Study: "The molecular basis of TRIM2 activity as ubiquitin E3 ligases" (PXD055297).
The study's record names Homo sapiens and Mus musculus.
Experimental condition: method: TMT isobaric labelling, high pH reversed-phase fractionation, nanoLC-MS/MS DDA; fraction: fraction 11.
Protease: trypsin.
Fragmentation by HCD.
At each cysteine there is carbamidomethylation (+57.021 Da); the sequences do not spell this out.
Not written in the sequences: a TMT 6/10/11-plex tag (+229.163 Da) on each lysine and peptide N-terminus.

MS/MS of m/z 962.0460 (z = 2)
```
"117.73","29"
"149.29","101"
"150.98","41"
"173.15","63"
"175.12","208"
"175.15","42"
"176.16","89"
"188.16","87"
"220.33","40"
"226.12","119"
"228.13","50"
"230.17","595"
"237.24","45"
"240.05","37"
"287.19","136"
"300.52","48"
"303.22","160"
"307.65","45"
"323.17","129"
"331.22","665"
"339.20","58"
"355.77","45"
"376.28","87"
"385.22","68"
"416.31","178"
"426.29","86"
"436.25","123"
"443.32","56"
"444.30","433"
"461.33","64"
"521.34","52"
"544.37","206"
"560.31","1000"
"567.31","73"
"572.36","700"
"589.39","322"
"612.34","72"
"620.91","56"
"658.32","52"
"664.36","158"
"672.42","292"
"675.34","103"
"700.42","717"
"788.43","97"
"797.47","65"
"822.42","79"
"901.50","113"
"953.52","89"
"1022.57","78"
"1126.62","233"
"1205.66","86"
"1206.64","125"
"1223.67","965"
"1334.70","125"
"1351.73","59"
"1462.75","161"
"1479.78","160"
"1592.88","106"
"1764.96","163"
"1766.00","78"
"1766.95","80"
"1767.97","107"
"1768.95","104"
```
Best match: TIQQPPQLIDSANIR [confident]
Formula: C81[13C]4H144N23[15N]O26; Calculated monoisotopic mass: 1922.0788 Da; Precursor mass error: -0.7 ppm; Intensity explained: 81%; Backbone bonds with an ion: 10 of 14; Order not shown by the fragments: P6-Q7, S11-I14
Peaks accounted for:
175.12  y1
226.12  internal QP
228.13  internal NI
230.17  intact tag
303.22  a1
323.17  internal QPP
331.22  b1
339.20  internal PQL
385.22  y3-NH3
416.31  a2
426.29  b2-H2O
436.25  internal PPQL
444.30  b2
544.37  a3
560.31  y5
567.31  internal PQLID
572.36  b3
612.34  y11²⁺
658.32  y6-NH3
664.36  internal PPQLID
672.42  a4
675.34  y6
700.42  b4
788.43  y7
797.47  b5
901.50  y8
953.52  parent-NH3²⁺
1022.57  b7
1126.62  y10
1205.66  y11-H2O
1206.64  y11-NH3
1223.67  y11
1334.70  y12-NH3
1351.73  y12
1462.75  y13-NH3
1479.78  y13
1592.88  y14